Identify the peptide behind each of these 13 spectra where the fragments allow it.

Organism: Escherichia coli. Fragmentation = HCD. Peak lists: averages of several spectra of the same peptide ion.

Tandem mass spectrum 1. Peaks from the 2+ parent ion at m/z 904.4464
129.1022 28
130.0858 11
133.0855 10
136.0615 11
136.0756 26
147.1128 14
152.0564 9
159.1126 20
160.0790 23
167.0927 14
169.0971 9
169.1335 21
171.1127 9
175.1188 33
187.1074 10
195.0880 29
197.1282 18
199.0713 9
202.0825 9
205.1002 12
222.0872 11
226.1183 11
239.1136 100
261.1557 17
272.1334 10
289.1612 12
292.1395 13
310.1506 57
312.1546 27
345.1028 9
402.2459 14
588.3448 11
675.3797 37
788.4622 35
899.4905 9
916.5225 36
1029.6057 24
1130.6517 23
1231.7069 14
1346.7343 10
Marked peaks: [(175.1188, "y1 +R"), (289.1612, "y2 +N"), (402.2459, "y3 +L"), (588.3448, "y5 +SV"), (675.3797, "y6 +S"), (788.4622, "y7 +L"), (916.5225, "y8 +Q"), (1029.6057, "y9 +L"), (1130.6517, "y10 +T"), (1231.7069, "y11 +T"), (1346.7343, "y12 +D"), (272.1334, "y2-NH3"), (899.4905, "y8-NH3"), (205.1002, "a2"), (345.1028, "internal N(+0.98)ND")]
Candidate: MTN(+0.98)NDTTLQLSSVLNR
Probability: 55%
Other candidates: MTNN(+0.98)DTTLQLSSVLNR - 45%
Protein's organism: Escherichia coli

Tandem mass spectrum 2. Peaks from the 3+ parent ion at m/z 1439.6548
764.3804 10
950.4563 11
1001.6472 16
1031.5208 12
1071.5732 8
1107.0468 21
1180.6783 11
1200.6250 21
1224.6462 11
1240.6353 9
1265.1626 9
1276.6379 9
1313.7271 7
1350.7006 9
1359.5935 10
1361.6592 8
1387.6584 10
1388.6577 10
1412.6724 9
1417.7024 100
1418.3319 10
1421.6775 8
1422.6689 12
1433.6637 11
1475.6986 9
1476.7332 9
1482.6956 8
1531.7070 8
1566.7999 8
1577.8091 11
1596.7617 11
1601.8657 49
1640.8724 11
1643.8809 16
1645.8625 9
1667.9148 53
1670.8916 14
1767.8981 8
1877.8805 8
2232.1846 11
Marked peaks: [(764.3804, "y7"), (950.4563, "y8 +W"), (1361.6592, "y12"), (1476.7332, "y13 +N(+0.98)"), (1877.8805, "b34²⁺"), (1276.6379, "y23-NH3²⁺"), (1412.6724, "b26-NH3²⁺"), (1418.3319, "prec-CH4SO³⁺"), (1433.6637, "prec-H2O³⁺")]
Candidate: NKHM(+15.99)NADTDYSIAEAAFNKGETAMTIN(+0.98)GPWAWSNIDTSK
Probability: 15%
Other candidates: N(+0.98)KHM(+15.99)NADTDYSIAEAAFNKGETAMTINGPWAWSNIDTSK - 10%; N(+0.98)KHMNADTDYSIAEAAFNKGETAM(+15.99)TINGPWAWSNIDTSK - 10%; NKHM(+15.99)NADTDYSIAEAAFN(+0.98)KGETAMTINGPWAWSNIDTSK - 10%

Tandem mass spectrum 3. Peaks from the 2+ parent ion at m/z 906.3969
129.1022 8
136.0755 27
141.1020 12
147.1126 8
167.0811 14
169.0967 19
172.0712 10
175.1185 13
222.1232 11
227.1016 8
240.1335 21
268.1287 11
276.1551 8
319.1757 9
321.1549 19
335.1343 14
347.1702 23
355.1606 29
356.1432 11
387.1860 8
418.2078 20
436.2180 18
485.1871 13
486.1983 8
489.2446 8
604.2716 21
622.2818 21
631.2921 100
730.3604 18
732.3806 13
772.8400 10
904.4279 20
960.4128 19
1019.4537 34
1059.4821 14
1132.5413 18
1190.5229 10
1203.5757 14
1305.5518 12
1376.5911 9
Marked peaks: [(175.1185, "y1 +R"), (732.3806, "y6"), (904.4279, "y8 +GD"), (1019.4537, "y9 +N(+0.98)"), (1132.5413, "y10 +L"), (1203.5757, "y11 +A"), (136.0755, "immonium Y")]
Candidate: N(+0.98)GYN(+0.98)SAALN(+0.98)GDMNQALR
Probability: 90%
Elemental formula: C73H114N22O30S
Protein's organism: Escherichia coli

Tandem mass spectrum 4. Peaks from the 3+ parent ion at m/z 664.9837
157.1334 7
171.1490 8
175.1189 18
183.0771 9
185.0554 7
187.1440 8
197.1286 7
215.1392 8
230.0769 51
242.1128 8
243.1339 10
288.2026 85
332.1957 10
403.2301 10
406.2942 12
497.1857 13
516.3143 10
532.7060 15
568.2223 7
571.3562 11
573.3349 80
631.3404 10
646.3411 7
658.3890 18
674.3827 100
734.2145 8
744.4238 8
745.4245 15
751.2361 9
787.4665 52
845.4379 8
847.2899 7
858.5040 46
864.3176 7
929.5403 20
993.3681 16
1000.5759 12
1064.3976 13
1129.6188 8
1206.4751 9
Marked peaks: [(175.1189, "y1 +R"), (288.2026, "y2 +L"), (403.2301, "y3 +D"), (516.3143, "y4 +L"), (573.3349, "y5 +G"), (674.3827, "y6 +T"), (787.4665, "y7 +L"), (858.5040, "y8 +A"), (929.5403, "y9 +A"), (1000.5759, "y10 +A"), (1129.6188, "y11 +E"), (230.0769, "b2 +NN(+0.98)"), (751.2361, "b7"), (864.3176, "b8 +L"), (993.3681, "b9 +E"), (1064.3976, "b10 +A"), (1206.4751, "b12 +AA"), (734.2145, "b7-NH3"), (847.2899, "b8-NH3"), (187.1440, "internal LT-CO"), (197.1286, "internal LT-H2O"), (215.1392, "internal LT"), (243.1339, "internal LE")]
Candidate: NN(+0.98)MGN(+0.98)SMLEAAALTGLDLR
Probability: 65%
Other candidates: N(+0.98)NMGN(+0.98)SMLEAAALTGLDLR - 35%

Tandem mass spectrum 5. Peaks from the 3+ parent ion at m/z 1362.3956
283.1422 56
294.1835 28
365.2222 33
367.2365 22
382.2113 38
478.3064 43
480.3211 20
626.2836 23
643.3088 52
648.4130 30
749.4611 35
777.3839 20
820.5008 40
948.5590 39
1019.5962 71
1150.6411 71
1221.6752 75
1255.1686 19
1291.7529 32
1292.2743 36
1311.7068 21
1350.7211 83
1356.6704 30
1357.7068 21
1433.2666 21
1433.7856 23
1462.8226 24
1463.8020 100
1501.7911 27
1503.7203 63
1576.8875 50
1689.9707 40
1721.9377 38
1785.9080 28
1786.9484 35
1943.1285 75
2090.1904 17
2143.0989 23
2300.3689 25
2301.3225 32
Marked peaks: [(294.1835, "y2 +FK"), (365.2222, "y3 +A"), (478.3064, "y4 +L"), (648.4130, "y6 +GI"), (749.4611, "y7 +T"), (820.5008, "y8 +A"), (948.5590, "y9 +Q"), (1019.5962, "y10 +A"), (1150.6411, "y11 +M"), (1221.6752, "y12 +A"), (1350.7211, "y13 +E"), (1463.8020, "y14 +L"), (1576.8875, "y15 +I"), (1689.9707, "y16 +L"), (1943.1285, "y19 +PGV"), (2090.1904, "y20 +F"), (1291.7529, "y25²⁺"), (1721.9377, "y32²⁺"), (643.3088, "b6"), (1503.7203, "b13"), (2143.0989, "b19"), (1255.1686, "b23²⁺"), (1311.7068, "b24²⁺ +I"), (283.1422, "b3-H2O"), (382.2113, "b4-H2O"), (626.2836, "b6-NH3"), (367.2365, "internal PGVL"), (480.3211, "internal PGVLI"), (1292.2743, "y25²⁺ iso1")]
Candidate: NVSVNEPFFQGHFPGKPIFPGVLILEAMAQATGILAFK
Probability: 99%
Elemental formula: C194H294N46O49S
Protein's organism: Escherichia coli

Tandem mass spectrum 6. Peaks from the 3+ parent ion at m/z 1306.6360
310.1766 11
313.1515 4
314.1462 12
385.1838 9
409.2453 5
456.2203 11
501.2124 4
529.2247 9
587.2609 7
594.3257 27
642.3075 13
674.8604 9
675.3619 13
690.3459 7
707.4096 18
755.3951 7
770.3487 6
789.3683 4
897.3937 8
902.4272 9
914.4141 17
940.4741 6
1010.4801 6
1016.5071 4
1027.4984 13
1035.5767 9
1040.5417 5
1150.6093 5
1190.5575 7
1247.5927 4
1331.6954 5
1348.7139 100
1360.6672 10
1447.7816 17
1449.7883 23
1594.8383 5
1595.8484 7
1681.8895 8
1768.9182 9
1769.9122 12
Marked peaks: [(310.1766, "y2 +YK"), (409.2453, "y3 +V"), (594.3257, "y5 +GQ"), (707.4096, "y6 +I"), (1035.5767, "y9 +SQI"), (1150.6093, "y10 +D"), (1348.7139, "y12 +PT"), (674.8604, "y12²⁺"), (1447.7816, "y13 +V"), (1594.8383, "y14 +F"), (1681.8895, "y15 +S"), (1768.9182, "y16 +S"), (314.1462, "b3 +NQA"), (385.1838, "b4 +A"), (456.2203, "b5 +A"), (587.2609, "b6 +M"), (1331.6954, "y12-NH3"), (897.3937, "b10-H2O"), (1010.4801, "b11-H2O"), (529.2247, "internal PTDSQ"), (642.3075, "internal PTDSQI"), (675.3619, "y12²⁺ iso1"), (1595.8484, "y14 iso1"), (1769.9122, "y16 iso1")]
Candidate: NQAAAMGGN(+0.98)VIYGISSPSQ(+0.98)GMLSSFVPTDSQIIGQVYK
Probability: 90%
Elemental formula: C171H269N43O58S2
Protein's organism: Escherichia coli

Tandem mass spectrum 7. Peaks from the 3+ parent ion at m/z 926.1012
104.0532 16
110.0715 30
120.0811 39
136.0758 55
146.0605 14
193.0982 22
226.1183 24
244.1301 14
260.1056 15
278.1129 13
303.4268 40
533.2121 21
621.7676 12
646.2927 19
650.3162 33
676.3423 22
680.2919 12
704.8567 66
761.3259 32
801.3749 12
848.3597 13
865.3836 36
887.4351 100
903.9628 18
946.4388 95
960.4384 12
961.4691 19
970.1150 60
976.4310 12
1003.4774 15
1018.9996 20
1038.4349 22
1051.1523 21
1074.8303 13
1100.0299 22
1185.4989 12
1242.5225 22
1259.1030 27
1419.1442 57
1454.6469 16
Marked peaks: [(704.8567, "y11²⁺"), (903.9628, "y15²⁺"), (961.4691, "y16²⁺ +D"), (1100.0299, "y18²⁺ +YN"), (1259.1030, "y21²⁺ +GNF"), (260.1056, "b2 +MQ"), (887.4351, "y7-NH3"), (104.0532, "immonium M"), (120.0811, "immonium F"), (136.0758, "immonium Y")]
Candidate: MQGNFYNDAVIDPYMLERAEIMR
Probability: 60%

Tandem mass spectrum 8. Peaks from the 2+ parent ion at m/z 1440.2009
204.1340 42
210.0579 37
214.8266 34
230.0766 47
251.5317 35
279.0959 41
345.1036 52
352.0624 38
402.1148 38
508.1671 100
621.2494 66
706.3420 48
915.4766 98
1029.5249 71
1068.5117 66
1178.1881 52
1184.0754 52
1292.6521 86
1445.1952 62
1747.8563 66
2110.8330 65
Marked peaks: [(915.4766, "y8"), (1029.5249, "y9 +N"), (1747.8563, "y15"), (230.0766, "b2 +ND"), (345.1036, "b3 +D"), (508.1671, "b4 +Y"), (621.2494, "b5 +L"), (279.0959, "internal DY")]
Candidate: NDDYLILDAVNN(+0.98)QVYVNPTNEVIDK
Probability: 40%
Other candidates: NDDYLILDAVN(+0.98)NQVYVNPTNEVIDK - 30%; NDDYLILDAVNNQVYVN(+0.98)PTNEVIDK - 20%
Protein's organism: Escherichia coli

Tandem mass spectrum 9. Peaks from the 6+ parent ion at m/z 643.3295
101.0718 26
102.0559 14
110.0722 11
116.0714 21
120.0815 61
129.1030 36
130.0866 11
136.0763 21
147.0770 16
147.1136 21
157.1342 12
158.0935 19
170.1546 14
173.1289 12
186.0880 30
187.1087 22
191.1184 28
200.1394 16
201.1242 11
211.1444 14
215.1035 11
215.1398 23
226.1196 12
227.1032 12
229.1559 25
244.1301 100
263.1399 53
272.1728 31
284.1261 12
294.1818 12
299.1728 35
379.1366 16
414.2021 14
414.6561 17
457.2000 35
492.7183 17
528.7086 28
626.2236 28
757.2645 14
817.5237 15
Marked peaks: [(147.1136, "y1 +K"), (294.1818, "y2 +F"), (186.0880, "b2 +NA"), (299.1728, "b3 +L"), (129.1030, "y1-H2O"), (130.0866, "y1-NH3"), (158.0935, "a2"), (284.1261, "internal PAD"), (414.2021, "internal NLEG"), (457.2000, "internal QAQE"), (101.0718, "immonium Q"), (102.0559, "immonium E"), (120.0815, "immonium F")]
Candidate: NALATIAQAQEESLGDNKPADDLLNLEGVDRDLAFK
Probability: 60%

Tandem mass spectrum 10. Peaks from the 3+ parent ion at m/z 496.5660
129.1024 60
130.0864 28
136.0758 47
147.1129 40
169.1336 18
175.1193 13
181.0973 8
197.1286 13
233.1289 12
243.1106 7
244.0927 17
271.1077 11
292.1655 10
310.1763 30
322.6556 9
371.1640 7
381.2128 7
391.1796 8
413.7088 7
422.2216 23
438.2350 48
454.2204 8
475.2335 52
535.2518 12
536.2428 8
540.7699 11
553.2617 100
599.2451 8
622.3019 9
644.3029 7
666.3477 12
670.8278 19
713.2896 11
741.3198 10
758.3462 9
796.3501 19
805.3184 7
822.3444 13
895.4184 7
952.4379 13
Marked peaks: [(147.1129, "y1 +K"), (310.1763, "y2 +Y"), (381.2128, "y3 +A"), (438.2350, "y4 +G"), (553.2617, "y5 +N(+0.98)"), (666.3477, "y6 +I"), (895.4184, "y8 +DN"), (952.4379, "y9 +G"), (540.7699, "y10²⁺ +K"), (622.3019, "y11²⁺ +Y"), (670.8278, "y12²⁺ +P"), (822.3444, "b7"), (129.1024, "y1-H2O"), (130.0864, "y1-NH3"), (292.1655, "y2-H2O"), (181.0973, "b2-CH4SO"), (644.3029, "b6-CH4SO"), (758.3462, "b7-CH4SO"), (805.3184, "b7-NH3"), (475.2335, "prec-CH4SO³⁺"), (244.0927, "internal N(+0.98)GA"), (136.0758, "immonium Y")]
Candidate: M(+15.99)PYKGDNIN(+0.98)GAYK
Probability: 99%
Elemental formula: C65H98N16O22S

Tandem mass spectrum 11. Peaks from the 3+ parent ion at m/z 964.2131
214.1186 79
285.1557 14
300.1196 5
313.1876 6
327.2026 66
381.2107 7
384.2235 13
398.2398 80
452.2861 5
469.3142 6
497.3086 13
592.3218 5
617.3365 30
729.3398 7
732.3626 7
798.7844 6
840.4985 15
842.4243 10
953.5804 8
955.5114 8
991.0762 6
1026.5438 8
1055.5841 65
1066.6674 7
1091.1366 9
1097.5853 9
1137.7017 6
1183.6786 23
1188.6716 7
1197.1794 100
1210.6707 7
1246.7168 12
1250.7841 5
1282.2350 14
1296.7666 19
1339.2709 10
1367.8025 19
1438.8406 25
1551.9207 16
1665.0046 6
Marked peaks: [(617.3365, "y6"), (732.3626, "y7 +D"), (1055.5841, "y10 +PLI"), (1183.6786, "y11 +K"), (1296.7666, "y12 +L"), (1367.8025, "y13 +A"), (1438.8406, "y14 +A"), (1551.9207, "y15 +L"), (1665.0046, "y16 +L"), (1339.2709, "y26²⁺"), (214.1186, "b2 +NV"), (327.2026, "b3 +I"), (398.2398, "b4 +A"), (497.3086, "b5 +V"), (1097.5853, "b11"), (381.2107, "b4-NH3"), (469.3142, "a5"), (300.1196, "internal PDS")]
Candidate: NVIAVPDSLTSQ(+0.98)LLAALKPLIDQGGLSR
Probability: 50%
Other candidates: N(+0.98)VIAVPDSLTSQLLAALKPLIDQGGLSR - 45%
Protein's organism: Escherichia coli

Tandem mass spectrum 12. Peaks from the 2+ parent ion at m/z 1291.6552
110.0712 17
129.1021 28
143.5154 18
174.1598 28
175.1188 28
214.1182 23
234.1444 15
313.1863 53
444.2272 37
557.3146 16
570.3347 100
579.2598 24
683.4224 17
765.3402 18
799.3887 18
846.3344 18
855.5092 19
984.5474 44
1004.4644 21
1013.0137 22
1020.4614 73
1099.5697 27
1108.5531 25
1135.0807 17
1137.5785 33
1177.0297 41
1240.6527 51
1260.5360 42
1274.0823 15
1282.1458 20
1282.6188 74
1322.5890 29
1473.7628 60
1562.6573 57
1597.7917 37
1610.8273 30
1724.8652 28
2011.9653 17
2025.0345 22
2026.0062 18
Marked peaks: [(175.1188, "y1 +R"), (570.3347, "y5"), (683.4224, "y6 +L"), (855.5092, "y8 +AT"), (984.5474, "y9 +E"), (1099.5697, "y10 +D"), (1473.7628, "y14"), (1610.8273, "y15 +H"), (2026.0062, "y19"), (214.1182, "b2 +NV"), (313.1863, "b3 +V"), (444.2272, "b4 +M"), (557.3146, "b5 +I"), (110.0712, "immonium H")]
Candidate: NVVMITAQN(+0.98)HGFAVDEATLPANLR
Probability: 95%
Elemental formula: C112H180N32O36S
Protein's organism: Escherichia coli

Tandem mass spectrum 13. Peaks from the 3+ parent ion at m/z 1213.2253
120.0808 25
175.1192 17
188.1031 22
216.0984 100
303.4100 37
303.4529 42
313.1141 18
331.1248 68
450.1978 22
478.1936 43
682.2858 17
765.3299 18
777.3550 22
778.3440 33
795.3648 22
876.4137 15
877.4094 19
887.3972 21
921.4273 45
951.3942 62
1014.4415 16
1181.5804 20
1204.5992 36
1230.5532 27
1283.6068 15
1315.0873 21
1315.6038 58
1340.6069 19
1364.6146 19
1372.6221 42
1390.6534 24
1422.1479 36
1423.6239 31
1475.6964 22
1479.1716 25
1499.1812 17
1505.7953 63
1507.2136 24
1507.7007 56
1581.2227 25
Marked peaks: [(175.1192, "y1 +R"), (765.3299, "y7"), (951.3942, "y9 +GE"), (1014.4415, "y19²⁺"), (1315.0873, "y25²⁺"), (1422.1479, "y27²⁺ +VD"), (1507.2136, "y29²⁺ +GL"), (216.0984, "b2 +NT"), (331.1248, "b3 +D"), (478.1936, "b4 +F"), (682.2858, "b6 +FG"), (795.3648, "b7 +L"), (887.3972, "y9-CH4SO"), (313.1141, "b3-H2O"), (777.3550, "b7-H2O"), (778.3440, "b7-NH3"), (876.4137, "b8-H2O"), (877.4094, "b8-NH3"), (1581.2227, "b30-NH3²⁺"), (188.1031, "a2"), (450.1978, "a4"), (120.0808, "immonium F"), (1315.6038, "y25²⁺ iso1"), (1507.7007, "y29²⁺ iso1")]
Candidate: NTDFFGLVDGLNFAVQYQGKNGSVDGEGM(+15.99)TNNGR
Probability: 90%
Elemental formula: C155H233N45O55S